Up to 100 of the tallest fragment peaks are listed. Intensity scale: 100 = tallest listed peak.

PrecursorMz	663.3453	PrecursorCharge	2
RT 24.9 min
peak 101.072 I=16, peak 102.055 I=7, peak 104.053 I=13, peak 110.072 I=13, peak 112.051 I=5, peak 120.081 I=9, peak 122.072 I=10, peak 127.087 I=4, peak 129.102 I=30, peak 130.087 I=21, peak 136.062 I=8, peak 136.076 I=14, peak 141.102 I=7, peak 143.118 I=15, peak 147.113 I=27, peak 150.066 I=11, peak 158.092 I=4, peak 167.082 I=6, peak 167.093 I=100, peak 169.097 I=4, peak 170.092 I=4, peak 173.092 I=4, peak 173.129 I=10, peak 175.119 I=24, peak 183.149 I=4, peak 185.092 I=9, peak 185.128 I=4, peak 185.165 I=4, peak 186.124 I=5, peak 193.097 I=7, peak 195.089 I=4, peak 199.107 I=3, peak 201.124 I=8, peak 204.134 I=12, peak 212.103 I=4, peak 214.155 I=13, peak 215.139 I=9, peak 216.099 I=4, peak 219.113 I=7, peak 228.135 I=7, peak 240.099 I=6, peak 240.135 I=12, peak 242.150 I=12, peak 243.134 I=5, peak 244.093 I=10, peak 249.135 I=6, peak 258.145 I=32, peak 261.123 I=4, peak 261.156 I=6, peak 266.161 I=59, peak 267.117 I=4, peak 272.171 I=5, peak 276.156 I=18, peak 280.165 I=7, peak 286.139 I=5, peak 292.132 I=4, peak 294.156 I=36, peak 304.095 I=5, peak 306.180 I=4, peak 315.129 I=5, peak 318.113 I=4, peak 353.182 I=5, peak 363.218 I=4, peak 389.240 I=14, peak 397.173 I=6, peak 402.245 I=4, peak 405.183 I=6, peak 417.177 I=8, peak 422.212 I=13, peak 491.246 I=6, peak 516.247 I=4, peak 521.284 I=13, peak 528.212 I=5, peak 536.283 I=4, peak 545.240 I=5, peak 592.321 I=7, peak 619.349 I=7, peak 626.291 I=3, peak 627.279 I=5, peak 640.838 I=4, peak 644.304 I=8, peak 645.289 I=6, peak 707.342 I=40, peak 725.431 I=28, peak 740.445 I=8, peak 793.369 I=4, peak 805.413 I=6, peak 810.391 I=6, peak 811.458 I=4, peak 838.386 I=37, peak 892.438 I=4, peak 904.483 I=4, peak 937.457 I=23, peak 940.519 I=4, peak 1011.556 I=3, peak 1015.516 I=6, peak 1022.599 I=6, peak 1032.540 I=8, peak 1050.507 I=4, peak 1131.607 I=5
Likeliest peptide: (+57.02)-HVQVADMVIEK - 0.80; or H(+57.02)VQVADMVIEK - 0.10
The site of the modification is ambiguous.
Measured neutral mass: 1324.676 Da
Ions assigned, taking the likeliest candidate:
147.113 → y1 +K
276.156 → y2 +E
389.240 → y3 +I
619.349 → y5 +MV
805.413 → y7 +AD
904.483 → y8 +V
1032.540 → y9 +Q
1131.607 → y10 +V
195.089 → b1 +(+57.02)-H
294.156 → b2 +V
422.212 → b3 +Q
521.284 → b4 +V
592.321 → b5 +A
707.342 → b6 +D
838.386 → b7 +M
937.457 → b8 +V
129.102 → y1-H2O
130.087 → y1-NH3
258.145 → y2-H2O
1015.516 → y9-NH3
167.093 → a1
266.161 → a2
810.391 → a7
215.139 → int. IE-CO
228.135 → int. VQ
243.134 → int. IE
286.139 → int. VAD
318.113 → int. ADM
101.072 → Imm-Q
102.055 → Imm-E
104.053 → Imm-M
110.072 → Imm-H

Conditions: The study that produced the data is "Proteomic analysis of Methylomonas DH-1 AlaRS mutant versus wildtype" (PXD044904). Biological source: Methylomonas sp. The study asks why a single-point mutation (L219M) in alanyl-tRNA synthetase raises lactate tolerance in the methanotroph Methylomonas sp. DH-1. Whole-cell proteomes of strains carrying wild-type AlaRS or AlaRS L219M were compared under normal growth and lactate stress. The sample: strain: DH-1; material: cells; medium: nitrate mineral salts medium with 20% methane. Proteolysis was carried out with trypsin. MS/MS on Q Exactive Plus, fragmentation by HCD.